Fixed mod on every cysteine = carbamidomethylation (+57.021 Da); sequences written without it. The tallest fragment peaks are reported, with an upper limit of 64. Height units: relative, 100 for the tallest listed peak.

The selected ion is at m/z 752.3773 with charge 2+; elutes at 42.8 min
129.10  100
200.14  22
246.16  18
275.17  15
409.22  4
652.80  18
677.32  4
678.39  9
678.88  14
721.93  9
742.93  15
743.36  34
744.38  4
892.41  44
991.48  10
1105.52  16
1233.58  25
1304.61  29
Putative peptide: AKAGANVSQMHYAR
ID confidence: very high
Other possibilities: none in contention
Elemental formula: C63H102N22O19S
Calculated mass: 1502.7412 Da
Precursor mass error: -0.8 ppm
Share of listed intensity explained: 49%
Bond coverage: 8 of 13
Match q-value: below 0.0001
Protein match: Phosphomethylpyrimidine synthase (thiC, Q88DA5)
Protein positions: 133-146
Neutral mass: 1502.740 Da
Fragment annotation:
ion	m/z
b2	200.14
y2	246.16
y3	409.22
y12^2	652.80
y5	677.32
y7	892.41
y8	991.48
y9	1105.52
y11	1233.58
y12	1304.61

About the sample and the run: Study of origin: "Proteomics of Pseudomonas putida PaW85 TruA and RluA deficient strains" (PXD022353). The sample derives from Pseudomonas putida KT2440. Digest: trypsin. Instrument of acquisition: LTQ Orbitrap XL.